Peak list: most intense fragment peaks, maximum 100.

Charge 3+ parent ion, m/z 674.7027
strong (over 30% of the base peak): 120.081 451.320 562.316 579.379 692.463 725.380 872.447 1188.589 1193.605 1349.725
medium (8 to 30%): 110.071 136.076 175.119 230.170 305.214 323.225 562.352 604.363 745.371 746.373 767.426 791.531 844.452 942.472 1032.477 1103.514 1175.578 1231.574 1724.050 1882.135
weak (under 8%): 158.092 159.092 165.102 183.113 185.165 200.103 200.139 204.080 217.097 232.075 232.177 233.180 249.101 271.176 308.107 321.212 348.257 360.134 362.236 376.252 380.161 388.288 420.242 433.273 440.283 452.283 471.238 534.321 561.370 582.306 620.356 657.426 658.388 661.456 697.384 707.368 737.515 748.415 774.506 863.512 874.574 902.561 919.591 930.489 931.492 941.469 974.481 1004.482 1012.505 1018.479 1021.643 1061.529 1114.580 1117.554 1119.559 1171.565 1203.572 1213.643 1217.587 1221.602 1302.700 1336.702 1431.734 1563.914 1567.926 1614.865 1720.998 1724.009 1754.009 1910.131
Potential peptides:
  [+304.2071]-GAEYFC[+57.0215]AQVLQK[+304.2071] (99%)
Modified residues: a TMTpro tag on the N-terminus, carbamidomethylation on C6 and a TMTpro tag on K12; Monoisotopic mass: 2021.0901 Da; Error: -1.9 ppm; Explained intensity: 47%; Measured neutral mass: 2021.086 Da; Order taken from the database: none
Fragment matches: y1 = 451.320 | y2 = 579.379 | y3 = 692.463 | y4 = 791.531 | y5 = 919.591 | b1 = 362.236 | b2 = 433.273 | b3 = 562.316 | b4 = 725.380 | b5 = 872.447 | b6 = 1032.477 | b7 = 1103.514 | b8 = 1231.574 | y2-H2O = 561.370 | y2-NH3 = 562.352 | y4-NH3 = 774.506 | y5-NH3 = 902.561 | b4-H2O = 707.368 | a3 = 534.321 | a4 = 697.384 | a5 = 844.452 | a6 = 1004.482 | a8 = 1203.572 | internal-AQ = 200.103 | internal-C[+57.0215]A-CO = 204.080 | internal-C[+57.0215]A = 232.075 | internal-FC[+57.0215] = 308.107 | internal-C[+57.0215]AQ = 360.134 | Imm-F = 120.081 | Imm-Y = 136.076 | cleaved tag = 305.214

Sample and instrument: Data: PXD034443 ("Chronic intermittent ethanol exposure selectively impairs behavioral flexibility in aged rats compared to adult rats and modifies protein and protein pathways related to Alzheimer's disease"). The sample was taken from Rattus norvegicus. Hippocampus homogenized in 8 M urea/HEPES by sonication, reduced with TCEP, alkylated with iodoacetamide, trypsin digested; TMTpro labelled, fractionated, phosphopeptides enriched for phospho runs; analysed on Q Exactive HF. Sample conditions: material: hippocampus; time: young adult (8 weeks old at start); tmt mix: ethanol gavage and water gavage rats; fraction: 8. Proteolytic enzyme: trypsin. Run on Q Exactive HF.